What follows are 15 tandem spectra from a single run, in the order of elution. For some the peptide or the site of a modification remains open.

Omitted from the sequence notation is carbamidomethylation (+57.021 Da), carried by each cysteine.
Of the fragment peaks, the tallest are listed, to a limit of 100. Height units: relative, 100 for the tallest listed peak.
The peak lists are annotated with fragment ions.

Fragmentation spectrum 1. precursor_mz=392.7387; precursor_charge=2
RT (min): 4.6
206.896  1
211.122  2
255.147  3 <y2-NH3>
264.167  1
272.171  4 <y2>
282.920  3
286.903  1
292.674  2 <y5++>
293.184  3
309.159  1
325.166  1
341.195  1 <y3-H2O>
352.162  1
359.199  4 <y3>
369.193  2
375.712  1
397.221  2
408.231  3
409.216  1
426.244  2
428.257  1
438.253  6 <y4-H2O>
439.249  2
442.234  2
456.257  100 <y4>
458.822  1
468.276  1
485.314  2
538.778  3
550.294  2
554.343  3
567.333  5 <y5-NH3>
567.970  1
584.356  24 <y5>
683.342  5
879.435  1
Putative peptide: SIKPSPR
Confidence: 99%

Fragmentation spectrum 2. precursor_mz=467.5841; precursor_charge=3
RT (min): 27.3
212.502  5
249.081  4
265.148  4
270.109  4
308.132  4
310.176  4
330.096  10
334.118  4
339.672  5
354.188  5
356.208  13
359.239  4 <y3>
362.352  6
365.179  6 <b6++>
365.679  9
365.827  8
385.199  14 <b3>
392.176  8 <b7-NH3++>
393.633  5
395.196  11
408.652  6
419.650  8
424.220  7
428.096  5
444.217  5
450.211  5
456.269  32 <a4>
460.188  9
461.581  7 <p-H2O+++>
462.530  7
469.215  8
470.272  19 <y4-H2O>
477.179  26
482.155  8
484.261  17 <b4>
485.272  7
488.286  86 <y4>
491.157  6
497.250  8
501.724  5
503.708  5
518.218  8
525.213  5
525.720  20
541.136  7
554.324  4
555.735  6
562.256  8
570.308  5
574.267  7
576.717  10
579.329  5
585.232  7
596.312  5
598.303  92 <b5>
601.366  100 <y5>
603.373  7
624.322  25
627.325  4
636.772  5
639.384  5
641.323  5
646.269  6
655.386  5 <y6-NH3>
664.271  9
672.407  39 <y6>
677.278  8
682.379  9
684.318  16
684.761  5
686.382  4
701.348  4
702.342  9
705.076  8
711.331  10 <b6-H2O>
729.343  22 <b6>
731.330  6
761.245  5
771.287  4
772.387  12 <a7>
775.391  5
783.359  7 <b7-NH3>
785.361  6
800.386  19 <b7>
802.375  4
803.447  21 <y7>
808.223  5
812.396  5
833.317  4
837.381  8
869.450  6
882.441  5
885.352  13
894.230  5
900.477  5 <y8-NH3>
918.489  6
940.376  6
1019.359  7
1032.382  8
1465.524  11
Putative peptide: RNNVNMAIEIAR
Confidence: 99%

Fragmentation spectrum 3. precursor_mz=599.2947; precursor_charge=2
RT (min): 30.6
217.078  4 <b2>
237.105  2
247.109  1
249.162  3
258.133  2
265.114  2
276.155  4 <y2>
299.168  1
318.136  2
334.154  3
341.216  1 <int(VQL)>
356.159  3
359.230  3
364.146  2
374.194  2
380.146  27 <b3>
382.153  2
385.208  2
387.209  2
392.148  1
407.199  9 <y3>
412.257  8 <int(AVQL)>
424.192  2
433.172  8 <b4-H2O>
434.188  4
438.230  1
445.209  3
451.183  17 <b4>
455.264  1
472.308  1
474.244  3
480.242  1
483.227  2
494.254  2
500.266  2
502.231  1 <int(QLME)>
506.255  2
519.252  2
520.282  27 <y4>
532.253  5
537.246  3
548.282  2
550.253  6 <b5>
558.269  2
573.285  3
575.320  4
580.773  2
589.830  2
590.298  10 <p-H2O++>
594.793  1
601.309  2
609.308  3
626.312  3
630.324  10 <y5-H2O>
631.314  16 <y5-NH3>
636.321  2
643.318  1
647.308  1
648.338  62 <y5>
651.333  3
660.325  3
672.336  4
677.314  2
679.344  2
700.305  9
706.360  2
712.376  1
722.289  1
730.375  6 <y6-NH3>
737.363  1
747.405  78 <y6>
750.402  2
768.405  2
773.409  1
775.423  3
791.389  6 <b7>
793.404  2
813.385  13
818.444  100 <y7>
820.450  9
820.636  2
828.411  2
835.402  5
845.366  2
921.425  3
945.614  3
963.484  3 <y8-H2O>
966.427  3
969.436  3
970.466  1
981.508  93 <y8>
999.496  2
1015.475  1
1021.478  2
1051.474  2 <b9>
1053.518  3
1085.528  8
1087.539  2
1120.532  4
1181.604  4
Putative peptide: SEYAVQLMEK
Confidence: 99%

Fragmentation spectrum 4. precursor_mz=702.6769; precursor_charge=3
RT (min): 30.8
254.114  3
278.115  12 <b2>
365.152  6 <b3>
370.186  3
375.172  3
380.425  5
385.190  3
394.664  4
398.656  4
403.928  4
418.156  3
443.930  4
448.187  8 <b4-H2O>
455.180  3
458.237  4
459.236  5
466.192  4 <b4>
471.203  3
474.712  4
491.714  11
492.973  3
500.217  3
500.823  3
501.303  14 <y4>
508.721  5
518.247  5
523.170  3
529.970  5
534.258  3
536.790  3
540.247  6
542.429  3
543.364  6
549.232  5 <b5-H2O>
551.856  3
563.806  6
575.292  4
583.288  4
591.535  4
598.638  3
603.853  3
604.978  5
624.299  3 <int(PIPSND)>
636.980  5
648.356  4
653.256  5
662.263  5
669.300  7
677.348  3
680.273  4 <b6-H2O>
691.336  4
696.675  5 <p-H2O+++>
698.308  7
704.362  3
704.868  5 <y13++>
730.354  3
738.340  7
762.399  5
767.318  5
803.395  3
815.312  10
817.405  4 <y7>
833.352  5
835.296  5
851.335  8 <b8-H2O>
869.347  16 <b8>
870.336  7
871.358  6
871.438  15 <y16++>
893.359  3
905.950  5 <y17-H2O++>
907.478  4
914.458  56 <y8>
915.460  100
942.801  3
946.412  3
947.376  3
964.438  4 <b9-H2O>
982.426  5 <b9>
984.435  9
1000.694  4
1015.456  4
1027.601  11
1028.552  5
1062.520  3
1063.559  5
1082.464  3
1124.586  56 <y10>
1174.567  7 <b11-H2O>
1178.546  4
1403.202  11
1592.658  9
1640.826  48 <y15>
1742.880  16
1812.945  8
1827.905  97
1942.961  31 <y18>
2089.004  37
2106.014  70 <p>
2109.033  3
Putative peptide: YNSTTMNGLPIPSNDPEKK
Confidence: 99%

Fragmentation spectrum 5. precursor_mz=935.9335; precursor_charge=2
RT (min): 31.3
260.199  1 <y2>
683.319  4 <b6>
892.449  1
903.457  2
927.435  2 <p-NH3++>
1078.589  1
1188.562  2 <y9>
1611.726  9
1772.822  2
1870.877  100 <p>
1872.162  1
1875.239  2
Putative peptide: VLMSHDPSHWEYEIK
Confidence: 60%

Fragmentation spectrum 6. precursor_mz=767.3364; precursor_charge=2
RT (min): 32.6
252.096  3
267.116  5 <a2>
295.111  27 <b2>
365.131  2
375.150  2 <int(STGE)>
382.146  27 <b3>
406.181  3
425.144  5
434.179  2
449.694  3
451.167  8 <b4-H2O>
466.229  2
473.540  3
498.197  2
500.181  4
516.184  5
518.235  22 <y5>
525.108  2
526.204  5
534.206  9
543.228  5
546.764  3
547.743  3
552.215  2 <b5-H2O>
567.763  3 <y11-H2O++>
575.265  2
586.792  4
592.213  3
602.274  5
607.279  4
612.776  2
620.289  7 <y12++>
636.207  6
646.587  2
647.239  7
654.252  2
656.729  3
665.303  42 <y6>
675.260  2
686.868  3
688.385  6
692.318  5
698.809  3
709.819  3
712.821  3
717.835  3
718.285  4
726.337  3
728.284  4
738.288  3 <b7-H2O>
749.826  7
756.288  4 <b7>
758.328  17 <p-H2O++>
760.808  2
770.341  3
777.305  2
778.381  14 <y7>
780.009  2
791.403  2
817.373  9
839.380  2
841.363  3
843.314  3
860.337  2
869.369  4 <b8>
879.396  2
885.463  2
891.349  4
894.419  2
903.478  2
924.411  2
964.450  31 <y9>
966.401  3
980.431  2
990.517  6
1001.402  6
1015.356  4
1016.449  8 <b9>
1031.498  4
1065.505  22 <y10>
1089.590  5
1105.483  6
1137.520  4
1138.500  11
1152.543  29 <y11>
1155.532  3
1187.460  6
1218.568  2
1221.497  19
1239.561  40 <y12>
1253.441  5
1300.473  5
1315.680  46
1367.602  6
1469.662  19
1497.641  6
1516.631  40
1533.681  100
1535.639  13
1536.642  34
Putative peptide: M(+15.99)FSSTGELFGNGDR
Confidence: 99%
Probably mixed in: GCPEVSSQALEDLK [z=2] - b5 = 543.228; y8 = 903.478; y9 = 990.517; y10 = 1089.590; y12 = 1315.680

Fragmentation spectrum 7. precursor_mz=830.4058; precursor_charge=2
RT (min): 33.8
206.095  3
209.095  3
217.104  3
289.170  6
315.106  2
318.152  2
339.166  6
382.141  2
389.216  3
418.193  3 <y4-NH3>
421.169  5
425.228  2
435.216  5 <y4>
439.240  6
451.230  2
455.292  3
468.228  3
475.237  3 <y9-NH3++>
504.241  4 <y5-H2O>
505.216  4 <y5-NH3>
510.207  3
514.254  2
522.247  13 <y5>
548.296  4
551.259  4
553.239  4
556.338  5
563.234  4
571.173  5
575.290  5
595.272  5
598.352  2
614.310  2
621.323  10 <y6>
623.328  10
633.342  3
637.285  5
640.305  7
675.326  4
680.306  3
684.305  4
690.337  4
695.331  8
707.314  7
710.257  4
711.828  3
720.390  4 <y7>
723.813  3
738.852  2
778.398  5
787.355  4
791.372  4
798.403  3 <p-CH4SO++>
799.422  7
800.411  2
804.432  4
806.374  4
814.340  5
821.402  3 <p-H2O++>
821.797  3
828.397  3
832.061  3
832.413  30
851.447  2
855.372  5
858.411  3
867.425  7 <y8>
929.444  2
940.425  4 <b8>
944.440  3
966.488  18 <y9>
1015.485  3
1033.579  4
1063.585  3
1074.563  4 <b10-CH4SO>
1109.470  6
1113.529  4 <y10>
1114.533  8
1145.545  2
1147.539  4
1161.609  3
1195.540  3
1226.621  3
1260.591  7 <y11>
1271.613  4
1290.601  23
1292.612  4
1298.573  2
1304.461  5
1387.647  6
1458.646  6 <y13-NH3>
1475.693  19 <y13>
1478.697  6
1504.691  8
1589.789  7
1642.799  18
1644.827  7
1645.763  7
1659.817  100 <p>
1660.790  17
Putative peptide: ALSQFM(+15.99)VM(+15.99)VVSSNSK
Confidence: 99%

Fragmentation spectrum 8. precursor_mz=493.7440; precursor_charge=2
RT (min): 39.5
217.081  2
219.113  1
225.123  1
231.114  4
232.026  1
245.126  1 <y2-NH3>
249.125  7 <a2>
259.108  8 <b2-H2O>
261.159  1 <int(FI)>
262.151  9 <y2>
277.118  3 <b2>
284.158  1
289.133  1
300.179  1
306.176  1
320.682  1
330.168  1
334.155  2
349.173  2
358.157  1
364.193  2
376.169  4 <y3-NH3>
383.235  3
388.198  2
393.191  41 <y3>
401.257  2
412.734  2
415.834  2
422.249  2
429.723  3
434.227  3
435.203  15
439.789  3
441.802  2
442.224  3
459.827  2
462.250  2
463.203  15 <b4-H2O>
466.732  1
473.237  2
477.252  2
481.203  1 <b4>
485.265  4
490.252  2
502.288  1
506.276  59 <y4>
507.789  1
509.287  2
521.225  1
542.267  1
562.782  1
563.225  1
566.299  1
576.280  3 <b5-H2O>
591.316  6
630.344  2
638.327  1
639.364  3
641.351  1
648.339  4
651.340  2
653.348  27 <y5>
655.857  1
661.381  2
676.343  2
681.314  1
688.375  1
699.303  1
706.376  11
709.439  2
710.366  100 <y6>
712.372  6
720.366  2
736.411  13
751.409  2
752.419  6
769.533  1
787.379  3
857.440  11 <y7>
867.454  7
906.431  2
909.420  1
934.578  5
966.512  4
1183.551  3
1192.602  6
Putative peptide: EFGFIMSR
Confidence: 99%

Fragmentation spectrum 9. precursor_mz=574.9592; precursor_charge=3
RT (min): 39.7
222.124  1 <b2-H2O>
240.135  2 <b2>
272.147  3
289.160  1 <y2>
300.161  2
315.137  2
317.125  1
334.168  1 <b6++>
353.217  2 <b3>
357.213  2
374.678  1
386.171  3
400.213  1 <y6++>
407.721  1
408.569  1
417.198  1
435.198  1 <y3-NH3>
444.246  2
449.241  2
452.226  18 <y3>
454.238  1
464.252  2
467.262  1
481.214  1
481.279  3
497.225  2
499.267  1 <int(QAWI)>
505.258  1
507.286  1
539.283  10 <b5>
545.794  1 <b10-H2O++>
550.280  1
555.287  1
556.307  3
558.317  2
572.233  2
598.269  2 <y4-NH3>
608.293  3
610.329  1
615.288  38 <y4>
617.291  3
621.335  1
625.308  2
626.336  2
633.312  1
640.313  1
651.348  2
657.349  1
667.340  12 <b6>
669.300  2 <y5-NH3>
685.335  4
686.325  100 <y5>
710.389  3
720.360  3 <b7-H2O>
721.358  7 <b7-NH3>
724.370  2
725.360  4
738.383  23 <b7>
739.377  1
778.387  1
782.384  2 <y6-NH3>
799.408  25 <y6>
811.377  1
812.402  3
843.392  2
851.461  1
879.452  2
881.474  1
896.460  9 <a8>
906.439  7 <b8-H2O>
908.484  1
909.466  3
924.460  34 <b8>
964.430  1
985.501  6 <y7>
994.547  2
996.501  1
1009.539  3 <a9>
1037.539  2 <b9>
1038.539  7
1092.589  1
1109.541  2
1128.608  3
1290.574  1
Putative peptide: (-17.03)-QKIGEQAWIAYYNR
Confidence: 99%

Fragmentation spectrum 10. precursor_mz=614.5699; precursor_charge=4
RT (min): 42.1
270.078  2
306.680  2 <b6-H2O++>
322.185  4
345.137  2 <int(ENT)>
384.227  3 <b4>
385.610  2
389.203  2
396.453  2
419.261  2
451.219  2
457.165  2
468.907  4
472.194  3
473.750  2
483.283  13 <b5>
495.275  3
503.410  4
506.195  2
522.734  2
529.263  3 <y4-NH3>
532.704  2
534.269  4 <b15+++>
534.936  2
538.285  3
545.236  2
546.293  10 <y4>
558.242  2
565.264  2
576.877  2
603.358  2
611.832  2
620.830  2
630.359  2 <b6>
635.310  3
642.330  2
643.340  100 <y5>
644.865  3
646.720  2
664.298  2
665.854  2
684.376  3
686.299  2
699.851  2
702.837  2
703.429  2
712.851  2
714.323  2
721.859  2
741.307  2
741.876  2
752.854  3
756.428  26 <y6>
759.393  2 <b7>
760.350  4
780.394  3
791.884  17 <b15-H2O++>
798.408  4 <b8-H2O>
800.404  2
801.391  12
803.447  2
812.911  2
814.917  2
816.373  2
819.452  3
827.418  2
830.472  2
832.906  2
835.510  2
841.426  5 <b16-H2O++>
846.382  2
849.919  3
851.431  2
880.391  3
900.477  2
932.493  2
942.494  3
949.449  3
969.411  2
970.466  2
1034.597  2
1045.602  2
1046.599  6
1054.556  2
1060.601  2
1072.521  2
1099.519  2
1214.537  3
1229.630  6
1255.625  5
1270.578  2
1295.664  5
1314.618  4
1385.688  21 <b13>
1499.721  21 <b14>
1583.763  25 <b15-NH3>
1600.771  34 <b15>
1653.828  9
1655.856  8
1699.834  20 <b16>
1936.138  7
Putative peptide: TGKPVFEGVHGFENTVIPELER
Confidence: 90%

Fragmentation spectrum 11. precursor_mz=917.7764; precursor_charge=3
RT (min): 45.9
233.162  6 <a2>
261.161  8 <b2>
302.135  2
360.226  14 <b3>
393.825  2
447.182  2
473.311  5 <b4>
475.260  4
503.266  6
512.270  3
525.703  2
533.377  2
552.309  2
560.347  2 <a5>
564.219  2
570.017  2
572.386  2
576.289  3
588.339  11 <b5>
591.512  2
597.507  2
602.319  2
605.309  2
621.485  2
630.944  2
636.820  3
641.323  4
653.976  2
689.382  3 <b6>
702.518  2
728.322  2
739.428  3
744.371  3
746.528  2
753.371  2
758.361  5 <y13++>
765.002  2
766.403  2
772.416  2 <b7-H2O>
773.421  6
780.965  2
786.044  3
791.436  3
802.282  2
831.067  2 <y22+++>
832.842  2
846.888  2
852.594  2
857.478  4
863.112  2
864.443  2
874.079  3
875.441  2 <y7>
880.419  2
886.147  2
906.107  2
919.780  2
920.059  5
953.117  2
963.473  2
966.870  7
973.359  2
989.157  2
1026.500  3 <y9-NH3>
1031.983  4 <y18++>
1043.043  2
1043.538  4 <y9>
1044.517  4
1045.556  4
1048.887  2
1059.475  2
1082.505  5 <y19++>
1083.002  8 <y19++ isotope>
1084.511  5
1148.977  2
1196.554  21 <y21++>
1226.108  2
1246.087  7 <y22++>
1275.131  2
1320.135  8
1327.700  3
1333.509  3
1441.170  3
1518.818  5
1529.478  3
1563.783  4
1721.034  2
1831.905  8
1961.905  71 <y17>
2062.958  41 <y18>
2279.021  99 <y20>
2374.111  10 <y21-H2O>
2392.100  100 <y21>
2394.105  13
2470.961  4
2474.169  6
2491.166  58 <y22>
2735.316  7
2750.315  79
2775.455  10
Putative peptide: IFVIDTTPFSDDEDLPADEQKDLK
Confidence: 90%

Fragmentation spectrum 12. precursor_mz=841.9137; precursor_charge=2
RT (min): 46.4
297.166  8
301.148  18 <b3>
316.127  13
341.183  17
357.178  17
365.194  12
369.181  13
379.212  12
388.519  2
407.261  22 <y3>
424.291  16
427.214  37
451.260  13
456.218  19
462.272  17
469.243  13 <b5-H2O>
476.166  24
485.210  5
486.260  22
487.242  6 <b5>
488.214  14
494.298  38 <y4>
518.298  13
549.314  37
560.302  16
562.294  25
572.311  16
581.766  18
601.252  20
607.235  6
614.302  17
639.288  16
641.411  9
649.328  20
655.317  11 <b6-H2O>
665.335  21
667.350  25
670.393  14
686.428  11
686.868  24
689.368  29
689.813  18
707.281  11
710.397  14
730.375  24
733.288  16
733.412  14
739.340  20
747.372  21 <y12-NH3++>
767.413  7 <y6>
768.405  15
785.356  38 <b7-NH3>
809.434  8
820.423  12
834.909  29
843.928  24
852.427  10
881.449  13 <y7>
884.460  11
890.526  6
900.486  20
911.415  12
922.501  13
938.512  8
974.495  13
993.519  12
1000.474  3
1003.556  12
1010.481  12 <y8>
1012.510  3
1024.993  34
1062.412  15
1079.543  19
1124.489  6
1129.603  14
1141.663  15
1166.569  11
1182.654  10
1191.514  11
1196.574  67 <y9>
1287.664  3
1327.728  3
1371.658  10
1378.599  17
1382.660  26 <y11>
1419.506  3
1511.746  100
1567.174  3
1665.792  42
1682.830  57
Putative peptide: TAQSVWENCLSFIK
Confidence: 99%

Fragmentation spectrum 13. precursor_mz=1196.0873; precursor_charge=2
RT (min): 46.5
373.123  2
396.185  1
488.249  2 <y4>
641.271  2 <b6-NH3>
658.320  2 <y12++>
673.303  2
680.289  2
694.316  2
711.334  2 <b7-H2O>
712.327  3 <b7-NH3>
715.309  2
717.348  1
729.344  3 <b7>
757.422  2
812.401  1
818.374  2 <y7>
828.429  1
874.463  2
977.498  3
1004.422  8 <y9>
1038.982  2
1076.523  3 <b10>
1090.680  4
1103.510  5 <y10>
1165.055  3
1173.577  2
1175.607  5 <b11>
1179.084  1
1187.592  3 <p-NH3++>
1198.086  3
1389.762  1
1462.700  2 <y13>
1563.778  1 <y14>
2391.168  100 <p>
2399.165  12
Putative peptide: LATENEAVTFVLVDAENSPESR
Confidence: 90%

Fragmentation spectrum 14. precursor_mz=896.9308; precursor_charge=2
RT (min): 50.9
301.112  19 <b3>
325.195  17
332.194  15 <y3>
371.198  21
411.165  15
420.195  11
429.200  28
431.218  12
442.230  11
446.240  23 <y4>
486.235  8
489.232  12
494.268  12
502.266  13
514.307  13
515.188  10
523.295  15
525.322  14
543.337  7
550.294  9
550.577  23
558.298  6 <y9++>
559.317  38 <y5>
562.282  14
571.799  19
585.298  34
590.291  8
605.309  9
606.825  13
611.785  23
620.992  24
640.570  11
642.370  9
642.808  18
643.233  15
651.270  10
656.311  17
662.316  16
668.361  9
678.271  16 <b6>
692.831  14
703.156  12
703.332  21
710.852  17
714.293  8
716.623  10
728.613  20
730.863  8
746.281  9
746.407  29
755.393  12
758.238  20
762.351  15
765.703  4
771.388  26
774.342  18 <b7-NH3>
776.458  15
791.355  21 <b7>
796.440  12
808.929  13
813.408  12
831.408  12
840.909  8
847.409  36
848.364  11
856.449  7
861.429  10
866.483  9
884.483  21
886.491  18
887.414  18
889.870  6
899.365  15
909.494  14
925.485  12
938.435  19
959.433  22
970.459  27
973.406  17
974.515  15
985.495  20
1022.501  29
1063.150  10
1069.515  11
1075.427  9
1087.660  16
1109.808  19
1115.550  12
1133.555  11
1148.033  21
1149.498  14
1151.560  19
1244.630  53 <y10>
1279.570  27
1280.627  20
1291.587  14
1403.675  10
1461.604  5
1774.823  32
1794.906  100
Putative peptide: ADNFTEIEQWLNGQK
Confidence: 90%

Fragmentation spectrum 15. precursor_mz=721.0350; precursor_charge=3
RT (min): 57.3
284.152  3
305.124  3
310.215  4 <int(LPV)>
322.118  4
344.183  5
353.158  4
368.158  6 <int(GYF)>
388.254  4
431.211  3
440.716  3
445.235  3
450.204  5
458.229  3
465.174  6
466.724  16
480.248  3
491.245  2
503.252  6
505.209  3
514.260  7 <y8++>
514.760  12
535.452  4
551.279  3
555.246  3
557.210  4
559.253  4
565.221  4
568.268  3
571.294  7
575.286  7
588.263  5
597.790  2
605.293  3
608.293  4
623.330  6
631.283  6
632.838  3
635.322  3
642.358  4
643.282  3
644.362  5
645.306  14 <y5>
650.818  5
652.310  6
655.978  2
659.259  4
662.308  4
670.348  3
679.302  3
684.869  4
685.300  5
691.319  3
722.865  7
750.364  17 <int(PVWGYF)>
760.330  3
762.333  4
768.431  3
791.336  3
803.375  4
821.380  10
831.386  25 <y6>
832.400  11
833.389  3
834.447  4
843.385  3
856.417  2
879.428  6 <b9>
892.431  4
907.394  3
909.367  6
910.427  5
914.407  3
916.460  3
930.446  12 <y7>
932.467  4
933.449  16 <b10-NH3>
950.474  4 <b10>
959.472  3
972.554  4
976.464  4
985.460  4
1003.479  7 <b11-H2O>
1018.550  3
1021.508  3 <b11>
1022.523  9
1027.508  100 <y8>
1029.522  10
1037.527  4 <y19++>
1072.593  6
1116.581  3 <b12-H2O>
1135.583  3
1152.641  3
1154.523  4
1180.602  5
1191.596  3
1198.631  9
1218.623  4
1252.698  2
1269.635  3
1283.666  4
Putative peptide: SLTYGQGATAALPVWGYFMK
Confidence: 90%

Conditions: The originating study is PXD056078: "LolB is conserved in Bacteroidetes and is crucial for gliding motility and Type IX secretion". Source organism: Flavobacterium johnsoniae. The proteins were cleaved with trypsin. The measurements were made on timsTOF Pro.